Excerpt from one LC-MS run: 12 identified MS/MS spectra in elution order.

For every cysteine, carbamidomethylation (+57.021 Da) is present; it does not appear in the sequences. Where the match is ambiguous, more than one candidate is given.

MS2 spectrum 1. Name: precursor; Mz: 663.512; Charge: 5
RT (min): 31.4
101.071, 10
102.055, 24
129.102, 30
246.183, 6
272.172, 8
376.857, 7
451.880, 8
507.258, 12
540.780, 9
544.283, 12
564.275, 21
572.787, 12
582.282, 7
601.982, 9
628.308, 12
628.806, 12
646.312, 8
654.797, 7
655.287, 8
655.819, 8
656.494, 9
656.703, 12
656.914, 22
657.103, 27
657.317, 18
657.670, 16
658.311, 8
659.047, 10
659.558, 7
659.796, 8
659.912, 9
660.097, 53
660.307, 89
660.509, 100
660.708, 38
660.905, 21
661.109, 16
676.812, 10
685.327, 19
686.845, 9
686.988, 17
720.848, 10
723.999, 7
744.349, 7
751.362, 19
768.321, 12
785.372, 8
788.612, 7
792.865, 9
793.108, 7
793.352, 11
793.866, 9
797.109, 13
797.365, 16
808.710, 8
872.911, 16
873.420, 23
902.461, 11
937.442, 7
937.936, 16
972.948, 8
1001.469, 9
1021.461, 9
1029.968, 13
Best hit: KPERTEASNNQGGAENEENKEKEEASNAPR [very likely]
Calculated monoisotopic mass: 3312.5203 Da
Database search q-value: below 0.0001
Stretches of unproven order: K1-N9, N16-E17, N19-K22, E24-A25, S26-A28, P29-R30
Fragment annotation: 660.10 -> parent-NH3^5; 102.06 -> immonium E; 873.42 -> y8+; 564.28 -> b10++; 685.33 -> b13++; 751.36 -> y13++; 686.99 -> y19+++; 872.91 -> y15++; 937.94 -> y16++ isotope; 1029.97 -> y19++; 544.28 -> y5+; 507.26 -> b9++; 628.81 -> b11++ isotope; 628.31 -> b11++; 101.07 -> immonium Q; 720.85 -> b14++; 676.81 -> b13-NH3++; 686.85 -> y12++; 1021.46 -> y19-NH3++; 659.91 -> parent-H2O^5; 1001.47 -> y18++; 785.37 -> b15++; 272.17 -> y2+; 972.95 -> y17++; 582.28 -> y15+++; 937.44 -> y16++; 744.35 -> y7+

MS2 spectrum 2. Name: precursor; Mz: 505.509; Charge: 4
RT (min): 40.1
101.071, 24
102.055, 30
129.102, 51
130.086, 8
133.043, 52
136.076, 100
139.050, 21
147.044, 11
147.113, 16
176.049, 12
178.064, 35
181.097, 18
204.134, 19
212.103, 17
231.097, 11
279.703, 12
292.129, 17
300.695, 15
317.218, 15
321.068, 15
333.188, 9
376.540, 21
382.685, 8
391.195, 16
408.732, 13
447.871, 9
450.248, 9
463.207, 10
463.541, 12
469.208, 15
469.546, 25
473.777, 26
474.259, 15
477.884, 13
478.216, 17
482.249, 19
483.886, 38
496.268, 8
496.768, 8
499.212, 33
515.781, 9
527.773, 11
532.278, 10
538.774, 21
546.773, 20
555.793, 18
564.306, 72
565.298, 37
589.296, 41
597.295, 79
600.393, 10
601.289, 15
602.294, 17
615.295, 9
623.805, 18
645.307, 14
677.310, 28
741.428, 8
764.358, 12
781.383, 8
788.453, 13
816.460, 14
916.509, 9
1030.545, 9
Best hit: YQTKGDAQPNQDDLKIGK [near certain]
Calculated monoisotopic mass: 2018.0069 Da
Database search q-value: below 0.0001
Stretches of unproven order: Y1-Q2, T3-A7, L14-K15
Fragment annotation: 136.08 -> immonium Y; 564.31 -> y10++; 129.10 -> y1-H2O+; 101.07 -> immonium Q; 376.54 -> y10+++; 204.13 -> y2+; 555.79 -> y10-NH3++; 292.13 -> b2+; 147.11 -> y1+; 317.22 -> y3+; 788.45 -> y7+; 764.36 -> b7+; 279.70 -> y5++; 916.51 -> y8+; 1030.55 -> y9+; 450.25 -> y8-NH3++; 515.78 -> y9++; 130.09 -> y1-NH3+; 382.69 -> b7++

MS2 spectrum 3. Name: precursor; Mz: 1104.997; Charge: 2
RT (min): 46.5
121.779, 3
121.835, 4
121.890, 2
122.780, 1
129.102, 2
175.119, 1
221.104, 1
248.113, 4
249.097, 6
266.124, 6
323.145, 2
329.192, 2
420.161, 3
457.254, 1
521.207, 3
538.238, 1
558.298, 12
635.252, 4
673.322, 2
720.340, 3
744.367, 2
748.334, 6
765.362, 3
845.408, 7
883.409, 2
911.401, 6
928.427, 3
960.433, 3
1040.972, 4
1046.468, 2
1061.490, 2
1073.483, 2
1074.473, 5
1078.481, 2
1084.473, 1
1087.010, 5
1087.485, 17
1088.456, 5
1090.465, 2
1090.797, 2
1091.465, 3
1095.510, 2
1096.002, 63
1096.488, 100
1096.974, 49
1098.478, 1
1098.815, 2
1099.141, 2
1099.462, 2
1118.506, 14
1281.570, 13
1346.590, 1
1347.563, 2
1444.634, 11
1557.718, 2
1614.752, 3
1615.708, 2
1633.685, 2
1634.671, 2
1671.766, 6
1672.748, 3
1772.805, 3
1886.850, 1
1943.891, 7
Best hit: QHGNTGGLYYGTDTADTGAGPR [near certain]
Calculated monoisotopic mass: 2207.9832 Da
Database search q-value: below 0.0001
Stretches of unproven order: G18-A19, G20-P21
Fragment annotation: 1096.49 -> parent-NH3++; 1096.00 -> parent-H2O++; 1118.51 -> y12+; 1281.57 -> y13+; 558.30 -> y6+; 1444.63 -> y14+; 1943.89 -> y20+; 845.41 -> y9+; 249.10 -> b2-NH3+; 748.33 -> b8-NH3+; 1671.77 -> y17+; 911.40 -> b9-NH3+; 266.12 -> b2+; 1074.47 -> b10-NH3+; 248.11 -> b2-H2O+; 1040.97 -> y21++; 635.25 -> b7-NH3+; 1614.75 -> y16+; 1772.81 -> y18+; 960.43 -> y10+; 420.16 -> b4-NH3+; 765.36 -> b8+; 928.43 -> b9+; 521.21 -> b5-NH3+; 1061.49 -> y11+; 1634.67 -> b16-NH3+; 329.19 -> y3+; 1557.72 -> y15+; 673.32 -> y7+; 744.37 -> y8+; 323.15 -> b3+; 1633.69 -> b16-H2O+; 1073.48 -> b10-H2O+; 1347.56 -> b13-NH3+; 457.25 -> y5+; 538.24 -> b5+; 1346.59 -> b13-H2O+; 1886.85 -> y19+; 175.12 -> y1+

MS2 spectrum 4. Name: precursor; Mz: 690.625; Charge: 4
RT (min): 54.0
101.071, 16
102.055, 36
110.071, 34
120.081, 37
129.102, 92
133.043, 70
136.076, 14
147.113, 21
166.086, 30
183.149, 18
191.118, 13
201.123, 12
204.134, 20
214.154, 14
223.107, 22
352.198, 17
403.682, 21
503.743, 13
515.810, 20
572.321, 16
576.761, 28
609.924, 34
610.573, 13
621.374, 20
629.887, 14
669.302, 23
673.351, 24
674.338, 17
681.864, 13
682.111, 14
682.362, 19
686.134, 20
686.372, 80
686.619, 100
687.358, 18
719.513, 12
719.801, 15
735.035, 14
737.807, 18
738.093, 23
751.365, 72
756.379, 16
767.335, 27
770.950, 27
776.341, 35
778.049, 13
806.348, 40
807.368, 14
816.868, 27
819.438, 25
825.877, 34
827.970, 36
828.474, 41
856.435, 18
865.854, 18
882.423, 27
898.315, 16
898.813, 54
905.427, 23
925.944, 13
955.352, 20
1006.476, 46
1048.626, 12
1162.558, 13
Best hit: QLLRPGTGPKPIPGQNVTVHCTGFGK [very likely]
Calculated monoisotopic mass: 2758.4701 Da
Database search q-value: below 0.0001
Stretches of unproven order: Q1-K10, P11-I12, P13-Q15, C21-F24
Fragment annotation: 686.62 -> parent-NH3++++ isotope; 129.10 -> y1-H2O+; 686.37 -> parent-NH3++++; 751.37 -> y14++; 133.04 -> immonium C(cam); 1006.48 -> y9+; 828.47 -> b16++ isotope; 120.08 -> immonium F; 827.97 -> b16++; 110.07 -> immonium H; 770.95 -> b15++; 669.30 -> y6+; 905.43 -> y8+; 403.68 -> y7++; 147.11 -> y1+; 621.37 -> b12-NH3++; 204.13 -> y2+; 515.81 -> b10-H2O++; 856.44 -> y16++; 101.07 -> a1+; 629.89 -> b12++; 214.15 -> a2+; 503.74 -> y9++; 1048.63 -> b10+

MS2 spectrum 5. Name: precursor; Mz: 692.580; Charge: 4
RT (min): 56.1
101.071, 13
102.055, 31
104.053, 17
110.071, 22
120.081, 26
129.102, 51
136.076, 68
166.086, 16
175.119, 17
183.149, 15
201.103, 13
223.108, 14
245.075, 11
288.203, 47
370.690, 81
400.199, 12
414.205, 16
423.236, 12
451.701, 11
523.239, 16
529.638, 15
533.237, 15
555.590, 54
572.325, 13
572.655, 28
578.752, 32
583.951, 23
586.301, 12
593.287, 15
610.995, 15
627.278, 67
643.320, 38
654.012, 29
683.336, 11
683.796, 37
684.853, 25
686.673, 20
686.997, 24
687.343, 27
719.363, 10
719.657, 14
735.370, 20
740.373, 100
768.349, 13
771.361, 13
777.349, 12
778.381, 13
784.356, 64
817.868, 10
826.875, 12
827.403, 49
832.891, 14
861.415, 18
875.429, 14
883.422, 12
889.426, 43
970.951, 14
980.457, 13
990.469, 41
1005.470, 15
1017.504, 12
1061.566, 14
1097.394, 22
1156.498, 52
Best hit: VYHSHDGLAPHSHEPIYSPGYFTR [very likely]
Calculated monoisotopic mass: 2766.2939 Da
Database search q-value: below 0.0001
Stretches of unproven order: V1-H3, S4-A9, P10-E14, F22-T23
Fragment annotation: 740.37 -> y6+; 370.69 -> y6++; 136.08 -> immonium Y; 784.36 -> b14++; 555.59 -> b15+++; 827.40 -> y7+; 889.43 -> b16++; 990.47 -> y8+; 643.32 -> y5+; 102.06 -> immonium E; 120.08 -> immonium F; 110.07 -> immonium H; 175.12 -> y1+; 523.24 -> b14+++; 414.21 -> y7++; 1005.47 -> b18-H2O++; 593.29 -> b16+++; 970.95 -> b17++; 980.46 -> b9+; 423.24 -> y3+; 400.20 -> b3+; 586.30 -> y4+

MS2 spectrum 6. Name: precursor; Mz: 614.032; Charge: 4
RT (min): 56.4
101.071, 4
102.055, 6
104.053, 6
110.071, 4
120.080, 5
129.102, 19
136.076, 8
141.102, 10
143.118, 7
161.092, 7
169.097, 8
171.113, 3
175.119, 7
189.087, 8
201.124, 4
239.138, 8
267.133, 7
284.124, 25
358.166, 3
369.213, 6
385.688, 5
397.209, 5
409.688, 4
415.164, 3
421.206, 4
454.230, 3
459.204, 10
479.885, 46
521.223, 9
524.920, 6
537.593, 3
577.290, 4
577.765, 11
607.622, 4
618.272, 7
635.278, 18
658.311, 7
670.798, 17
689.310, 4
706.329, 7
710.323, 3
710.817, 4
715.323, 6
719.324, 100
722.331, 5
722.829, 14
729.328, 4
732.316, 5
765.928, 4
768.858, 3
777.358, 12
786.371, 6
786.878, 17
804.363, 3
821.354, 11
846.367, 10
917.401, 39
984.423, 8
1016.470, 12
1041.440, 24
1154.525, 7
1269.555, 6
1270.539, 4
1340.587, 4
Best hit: TSDAKDPMAVPADLGYDENCKR [near certain]
Calculated monoisotopic mass: 2452.0999 Da
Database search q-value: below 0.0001
Stretches of unproven order: T1-S2, D3-D6, N19-K21
Fragment annotation: 719.32 -> y12++; 479.89 -> y12+++; 917.40 -> b9+; 284.12 -> int(PAD); 1041.44 -> y8+; 635.28 -> y10++; 670.80 -> y11++; 1016.47 -> b10+; 577.77 -> y9++; 821.35 -> y6+; 459.20 -> b9++; 846.37 -> b8+; 141.10 -> int(PA-CO); 521.22 -> y8++; 169.10 -> int(PA); 984.42 -> y7+; 136.08 -> immonium Y; 189.09 -> b2+; 143.12 -> int(AV-CO); 706.33 -> y5+; 618.27 -> b6+; 175.12 -> y1+; 161.09 -> a2+; 1154.53 -> y9+; 1269.56 -> y10+; 104.05 -> immonium M; 715.32 -> b7+; 102.06 -> immonium E; 397.21 -> int(PADL); 577.29 -> y4+; 710.82 -> y12-NH3++; 1340.59 -> y11+; 415.16 -> int(DPMA); 768.86 -> y13++; 358.17 -> b7++; 710.32 -> y12-H2O++; 171.11 -> int(AV); 454.23 -> int(PADLG)

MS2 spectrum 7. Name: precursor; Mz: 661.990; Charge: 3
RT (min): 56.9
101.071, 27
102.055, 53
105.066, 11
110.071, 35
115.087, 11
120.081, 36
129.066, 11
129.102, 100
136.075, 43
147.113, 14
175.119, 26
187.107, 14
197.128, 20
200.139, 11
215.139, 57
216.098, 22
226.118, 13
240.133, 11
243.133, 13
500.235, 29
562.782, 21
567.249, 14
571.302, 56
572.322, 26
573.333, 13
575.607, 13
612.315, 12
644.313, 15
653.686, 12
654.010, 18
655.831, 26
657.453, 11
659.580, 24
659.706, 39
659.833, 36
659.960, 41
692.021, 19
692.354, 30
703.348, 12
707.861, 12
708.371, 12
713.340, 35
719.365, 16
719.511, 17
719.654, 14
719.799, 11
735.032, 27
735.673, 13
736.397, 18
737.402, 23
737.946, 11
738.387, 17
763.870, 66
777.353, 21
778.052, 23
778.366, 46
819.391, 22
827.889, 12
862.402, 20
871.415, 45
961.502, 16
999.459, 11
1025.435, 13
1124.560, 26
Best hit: ELSQTDSVYDTEKLAER [near certain]
Calculated monoisotopic mass: 1982.9433 Da
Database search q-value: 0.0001
Stretches of unproven order: E1-L2, D10-E16
Fragment annotation: 763.87 -> y13++; 215.14 -> a2+; 102.06 -> a1+; 871.42 -> y15++; 136.08 -> immonium Y; 713.34 -> y12++; 101.07 -> immonium Q; 1124.56 -> y9+; 175.12 -> y1+; 655.83 -> y11++; 819.39 -> y14-NH3++; 562.78 -> y9++; 862.40 -> y15-H2O++; 961.50 -> y8+; 243.13 -> b2+; 827.89 -> y14++; 612.32 -> y10++

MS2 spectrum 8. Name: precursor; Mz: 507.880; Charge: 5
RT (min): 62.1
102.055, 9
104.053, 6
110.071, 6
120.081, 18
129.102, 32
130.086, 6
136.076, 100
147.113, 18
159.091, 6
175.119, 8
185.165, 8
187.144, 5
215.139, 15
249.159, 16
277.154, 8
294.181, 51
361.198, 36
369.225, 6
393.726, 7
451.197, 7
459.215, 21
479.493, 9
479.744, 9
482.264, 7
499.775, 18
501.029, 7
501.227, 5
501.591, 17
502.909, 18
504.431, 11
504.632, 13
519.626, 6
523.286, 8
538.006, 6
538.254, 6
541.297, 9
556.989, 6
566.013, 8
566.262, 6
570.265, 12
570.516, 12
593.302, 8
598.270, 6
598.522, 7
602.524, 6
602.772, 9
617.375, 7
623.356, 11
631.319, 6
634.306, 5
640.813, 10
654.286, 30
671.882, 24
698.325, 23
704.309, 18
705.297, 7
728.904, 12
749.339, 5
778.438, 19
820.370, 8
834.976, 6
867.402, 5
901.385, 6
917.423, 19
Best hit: IPAGTTYYLVNPHDHQNLKIIK [very likely]
Calculated monoisotopic mass: 2534.3645 Da
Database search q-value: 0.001
Stretches of unproven order: I1-T6, H13-K19
Fragment annotation: 136.08 -> immonium Y; 129.10 -> y1-H2O+; 671.88 -> y11++; 778.44 -> y13++; 147.11 -> y1+; 728.90 -> y12++; 623.36 -> y10++; 541.30 -> b6+; 523.29 -> b6-H2O+; 110.07 -> immonium H; 556.99 -> y14+++; 130.09 -> y1-NH3+; 834.98 -> y14++; 187.14 -> y3++

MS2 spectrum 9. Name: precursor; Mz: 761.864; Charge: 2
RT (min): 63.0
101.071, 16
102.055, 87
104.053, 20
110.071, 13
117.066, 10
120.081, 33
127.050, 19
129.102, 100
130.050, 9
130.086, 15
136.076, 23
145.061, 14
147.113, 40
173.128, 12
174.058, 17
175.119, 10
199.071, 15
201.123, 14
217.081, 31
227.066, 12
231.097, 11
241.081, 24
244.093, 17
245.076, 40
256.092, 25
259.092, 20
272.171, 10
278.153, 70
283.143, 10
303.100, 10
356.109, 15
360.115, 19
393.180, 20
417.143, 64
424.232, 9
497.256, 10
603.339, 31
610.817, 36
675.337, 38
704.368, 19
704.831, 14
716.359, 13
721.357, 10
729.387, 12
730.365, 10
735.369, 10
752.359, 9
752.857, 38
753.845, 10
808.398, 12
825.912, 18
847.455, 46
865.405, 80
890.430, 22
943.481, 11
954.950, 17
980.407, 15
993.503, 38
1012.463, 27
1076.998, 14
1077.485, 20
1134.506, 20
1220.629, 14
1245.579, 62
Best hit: [Acetyl]-MEGGLKGSSLQDMK [near certain]
Calculated monoisotopic mass: 1521.7167 Da
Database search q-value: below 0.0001
Stretches of unproven order: G7-S8, S9-Q11
Fragment annotation: 129.10 -> y1-H2O+; 102.06 -> immonium E; 865.41 -> y8+; 278.15 -> y2+; 417.14 -> b4+; 1245.58 -> b12+; 147.11 -> y1+; 675.34 -> y13++; 993.50 -> y9+; 752.86 -> parent-H2O++; 610.82 -> y12++; 104.05 -> immonium M; 393.18 -> y3+; 174.06 -> b1+; 244.09 -> int(EGG); 101.07 -> immonium Q; 130.09 -> y1-NH3+; 1220.63 -> y12+; 303.10 -> b2+; 497.26 -> y9++; 721.36 -> y6+

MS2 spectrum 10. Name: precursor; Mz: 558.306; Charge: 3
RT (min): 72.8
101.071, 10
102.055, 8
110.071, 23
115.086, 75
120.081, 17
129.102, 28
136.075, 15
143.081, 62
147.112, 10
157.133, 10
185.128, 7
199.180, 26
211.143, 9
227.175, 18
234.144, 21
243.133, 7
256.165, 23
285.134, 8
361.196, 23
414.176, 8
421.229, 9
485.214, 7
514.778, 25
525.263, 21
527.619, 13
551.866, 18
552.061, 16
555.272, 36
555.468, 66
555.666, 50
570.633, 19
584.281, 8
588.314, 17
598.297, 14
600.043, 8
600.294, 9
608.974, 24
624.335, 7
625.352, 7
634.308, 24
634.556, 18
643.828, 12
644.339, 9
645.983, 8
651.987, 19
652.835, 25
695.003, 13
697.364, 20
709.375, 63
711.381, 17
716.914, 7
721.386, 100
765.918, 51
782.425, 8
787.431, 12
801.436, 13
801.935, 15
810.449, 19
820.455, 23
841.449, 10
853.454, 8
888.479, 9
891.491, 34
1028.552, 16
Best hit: AALLEFHAVPVYQSK [near certain]
Calculated monoisotopic mass: 1671.8984 Da
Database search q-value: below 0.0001
Stretches of unproven order: Y12-Q13
Fragment annotation: 721.39 -> y6+; 115.09 -> a2+; 709.38 -> y12++; 143.08 -> b2+; 765.92 -> y13++; 891.49 -> y8+; 129.10 -> y1-H2O+; 199.18 -> int(LL-CO); 514.78 -> y9++; 652.84 -> y11++; 110.07 -> immonium H; 820.46 -> y7+; 361.20 -> y6++; 256.17 -> b3+; 234.14 -> y2+; 525.26 -> y4+; 227.18 -> int(LL); 711.38 -> b13-H2O++; 120.08 -> immonium F; 588.31 -> y10++; 1028.55 -> y9+; 136.08 -> immonium Y; 801.94 -> y14++ isotope; 801.44 -> y14++; 643.83 -> y11-H2O++; 101.07 -> immonium Q; 147.11 -> y1+; 157.13 -> int(AL-CO); 285.13 -> int(FH); 853.45 -> b8+; 102.06 -> immonium E; 782.43 -> b7+; 414.18 -> int(EFH); 624.34 -> y5+; 485.21 -> int(EFHA); 243.13 -> int(LE); 185.13 -> int(AL)

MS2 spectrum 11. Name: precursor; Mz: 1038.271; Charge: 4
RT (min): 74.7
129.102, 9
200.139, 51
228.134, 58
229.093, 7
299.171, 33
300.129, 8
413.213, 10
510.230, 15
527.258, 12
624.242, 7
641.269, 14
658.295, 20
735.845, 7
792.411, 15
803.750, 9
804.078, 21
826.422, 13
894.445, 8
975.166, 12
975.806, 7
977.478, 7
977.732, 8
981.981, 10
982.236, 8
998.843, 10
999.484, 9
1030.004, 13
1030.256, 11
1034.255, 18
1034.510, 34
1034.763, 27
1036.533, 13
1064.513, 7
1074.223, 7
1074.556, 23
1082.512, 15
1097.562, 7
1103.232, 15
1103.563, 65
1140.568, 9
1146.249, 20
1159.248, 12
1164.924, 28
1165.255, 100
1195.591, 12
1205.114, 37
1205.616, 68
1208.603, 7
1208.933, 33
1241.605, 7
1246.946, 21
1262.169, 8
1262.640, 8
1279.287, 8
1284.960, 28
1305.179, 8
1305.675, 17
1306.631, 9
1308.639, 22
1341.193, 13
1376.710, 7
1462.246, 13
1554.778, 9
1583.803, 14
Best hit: NLANNMGQSLNAGNAASLPGKCGVNIPYKISTSTNCATIK [very likely]
Calculated monoisotopic mass: 4149.0405 Da
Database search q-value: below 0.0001
Stretches of unproven order: N1-L2, G7-Q8, N11-A16, S17-L18, P19-I26, P27-K29, S31-T32, S33-K40
Fragment annotation: 1165.26 -> y34+++ isotope; 1205.62 -> y22++ isotope; 228.13 -> b2+; 200.14 -> a2+; 1205.11 -> y22++; 299.17 -> b3+; 1164.92 -> y34+++; 1074.56 -> y31+++ isotope; 804.08 -> y22+++ isotope; 658.30 -> b6+; 1305.68 -> y12-H2O+; 1103.23 -> y32+++; 510.23 -> b5-NH3+; 1082.51 -> y10+; 792.41 -> y14++; 1583.80 -> y14+; 641.27 -> b6-NH3+; 1036.53 -> y30+++; 1195.59 -> y11+; 527.26 -> b5+; 413.21 -> b4+; 803.75 -> y22+++; 129.10 -> y1-H2O+; 894.45 -> y8+; 300.13 -> int(ANN); 1305.18 -> y24++; 1208.60 -> y35+++; 977.48 -> y9-H2O+; 1074.22 -> y31+++; 1064.51 -> y10-H2O+

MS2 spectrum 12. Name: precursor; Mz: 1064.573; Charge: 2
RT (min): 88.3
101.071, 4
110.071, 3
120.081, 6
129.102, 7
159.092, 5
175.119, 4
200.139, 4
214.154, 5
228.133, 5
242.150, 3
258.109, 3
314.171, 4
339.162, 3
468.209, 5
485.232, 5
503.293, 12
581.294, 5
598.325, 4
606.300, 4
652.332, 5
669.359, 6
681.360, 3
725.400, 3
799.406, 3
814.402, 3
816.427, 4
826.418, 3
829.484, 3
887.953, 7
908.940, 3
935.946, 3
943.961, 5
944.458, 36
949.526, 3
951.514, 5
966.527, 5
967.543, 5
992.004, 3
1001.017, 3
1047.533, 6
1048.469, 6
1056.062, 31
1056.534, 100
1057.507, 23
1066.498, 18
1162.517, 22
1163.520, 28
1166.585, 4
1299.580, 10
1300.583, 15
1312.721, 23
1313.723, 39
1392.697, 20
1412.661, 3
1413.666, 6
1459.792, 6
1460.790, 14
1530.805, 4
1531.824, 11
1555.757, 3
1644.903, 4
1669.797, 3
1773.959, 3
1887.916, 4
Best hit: QVQELAFPGSAQDVERLLK [very likely]
Calculated monoisotopic mass: 2127.1324 Da
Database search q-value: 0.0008
Stretches of unproven order: Q1-V2, Q3-E4, P8-K19
Fragment annotation: 1056.06 -> parent-NH3++; 1312.72 -> y12+; 129.10 -> y1-H2O+; 120.08 -> immonium F; 669.36 -> b6+; 1459.79 -> y13+; 485.23 -> b4+; 581.29 -> b5-NH3+; 652.33 -> b6-NH3+; 228.13 -> b2+; 468.21 -> b4-NH3+; 1530.81 -> y14+; 816.43 -> b7+; 101.07 -> a1+; 598.33 -> b5+; 200.14 -> a2+; 314.17 -> int(ELA); 339.16 -> b3-NH3+; 799.41 -> b7-NH3+

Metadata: Digest: trypsin. MS2 spectra: HCD, acquired on Orbitrap Exploris 480.